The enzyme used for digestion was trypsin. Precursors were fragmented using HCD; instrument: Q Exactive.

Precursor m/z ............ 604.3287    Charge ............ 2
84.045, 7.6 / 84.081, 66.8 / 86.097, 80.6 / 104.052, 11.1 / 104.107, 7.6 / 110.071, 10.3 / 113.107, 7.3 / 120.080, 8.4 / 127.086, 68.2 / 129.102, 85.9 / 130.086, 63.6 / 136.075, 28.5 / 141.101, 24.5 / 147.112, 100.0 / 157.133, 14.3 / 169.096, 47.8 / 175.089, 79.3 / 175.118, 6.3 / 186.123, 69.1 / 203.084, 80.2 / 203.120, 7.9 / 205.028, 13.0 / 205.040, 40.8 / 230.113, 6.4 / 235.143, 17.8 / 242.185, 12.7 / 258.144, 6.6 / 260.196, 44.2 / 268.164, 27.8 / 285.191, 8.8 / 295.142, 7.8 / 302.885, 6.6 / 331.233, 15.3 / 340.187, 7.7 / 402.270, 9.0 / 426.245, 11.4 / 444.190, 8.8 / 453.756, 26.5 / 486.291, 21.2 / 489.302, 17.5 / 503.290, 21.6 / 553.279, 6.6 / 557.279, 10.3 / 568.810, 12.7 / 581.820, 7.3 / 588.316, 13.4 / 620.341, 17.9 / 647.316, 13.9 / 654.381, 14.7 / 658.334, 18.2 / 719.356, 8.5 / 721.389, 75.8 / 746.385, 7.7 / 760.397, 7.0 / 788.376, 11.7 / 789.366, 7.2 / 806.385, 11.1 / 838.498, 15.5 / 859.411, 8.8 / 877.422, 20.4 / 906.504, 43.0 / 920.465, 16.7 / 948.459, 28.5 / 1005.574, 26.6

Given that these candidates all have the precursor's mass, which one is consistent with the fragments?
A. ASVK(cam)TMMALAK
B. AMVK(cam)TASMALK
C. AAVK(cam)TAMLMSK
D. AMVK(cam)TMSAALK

Answer: D
Matched b and y ions: 7 for A, 15 for B, 2 for C and 18 for D.

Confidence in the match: 90%
Ions assigned:
147.11: y1
260.20: y2
331.23: y3
402.27: y4
489.30: y5
620.34: y6
721.39: y7
906.50: y8
453.76: y8²⁺
1005.57: y9
503.29: y9²⁺
568.81: y10²⁺
203.08: b2
588.32: b5
719.36: b6
806.39: b7
877.42: b8
948.46: b9
129.10: y1-H2O
130.09: y1-NH3
242.19: y2-H2O
788.38: b7-H2O
789.37: b7-NH3
859.41: b8-H2O
175.09: a2
920.47: a9
230.11: internal SAA
285.19: internal VK(cam)
84.08: Imm-K-NH3
86.10: Imm-L/I
104.05: Imm-M